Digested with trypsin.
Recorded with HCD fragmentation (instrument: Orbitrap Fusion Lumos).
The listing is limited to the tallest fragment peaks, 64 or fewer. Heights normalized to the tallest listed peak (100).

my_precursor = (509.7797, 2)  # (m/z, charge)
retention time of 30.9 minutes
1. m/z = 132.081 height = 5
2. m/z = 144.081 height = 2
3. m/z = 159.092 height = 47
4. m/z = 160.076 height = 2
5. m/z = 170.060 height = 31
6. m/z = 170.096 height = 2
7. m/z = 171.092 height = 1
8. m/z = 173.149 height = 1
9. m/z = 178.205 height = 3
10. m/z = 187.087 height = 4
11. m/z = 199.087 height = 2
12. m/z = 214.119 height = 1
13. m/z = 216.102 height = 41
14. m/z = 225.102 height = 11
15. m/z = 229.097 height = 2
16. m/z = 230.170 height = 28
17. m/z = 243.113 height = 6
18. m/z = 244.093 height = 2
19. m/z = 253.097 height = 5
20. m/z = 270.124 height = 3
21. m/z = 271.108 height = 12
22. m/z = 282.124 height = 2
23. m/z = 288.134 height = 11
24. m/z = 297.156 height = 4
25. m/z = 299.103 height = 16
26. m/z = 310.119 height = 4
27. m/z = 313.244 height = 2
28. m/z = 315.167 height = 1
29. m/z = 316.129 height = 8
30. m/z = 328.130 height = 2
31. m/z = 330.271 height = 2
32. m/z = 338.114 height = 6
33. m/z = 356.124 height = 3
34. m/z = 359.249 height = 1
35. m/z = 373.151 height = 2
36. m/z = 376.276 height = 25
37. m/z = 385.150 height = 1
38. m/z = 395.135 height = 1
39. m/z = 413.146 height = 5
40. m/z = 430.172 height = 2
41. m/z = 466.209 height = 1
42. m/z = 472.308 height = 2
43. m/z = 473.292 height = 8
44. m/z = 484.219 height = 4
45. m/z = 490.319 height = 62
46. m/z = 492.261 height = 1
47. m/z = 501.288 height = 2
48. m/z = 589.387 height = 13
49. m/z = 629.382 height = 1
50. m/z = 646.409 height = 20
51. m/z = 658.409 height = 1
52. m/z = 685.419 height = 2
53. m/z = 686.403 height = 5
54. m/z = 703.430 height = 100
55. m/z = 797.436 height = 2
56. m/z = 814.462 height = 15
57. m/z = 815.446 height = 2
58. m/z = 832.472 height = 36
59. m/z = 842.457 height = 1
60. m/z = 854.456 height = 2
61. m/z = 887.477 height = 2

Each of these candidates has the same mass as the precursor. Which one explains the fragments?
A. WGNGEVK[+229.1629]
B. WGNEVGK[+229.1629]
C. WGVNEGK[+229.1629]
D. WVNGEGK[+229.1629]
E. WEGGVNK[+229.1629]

It is E, WEGGVNK[+229.1629]. The matched b and y ions number 2 for A, 2 for B, 2 for C, 2 for D and 9 for E.

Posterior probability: 99%
Assignments: y(1) +K[+229.1629] 376.276, y(2) +N 490.319, y(3) +V 589.387, y(4) +G 646.409, y(5) +G 703.430, y(6) +E 832.472, b(2) +WE 316.129, b(3) +G 373.151, b(4) +G 430.172, y(1)-NH3 359.249, y(2)-H2O 472.308, y(2)-NH3 473.292, y(4)-NH3 629.382, y(5)-NH3 686.403, y(6)-H2O 814.462, y(6)-NH3 815.446, a(2) 288.134, internal-VN 214.119, internal-EGG 244.093, immonium W 159.092, whole tag 230.170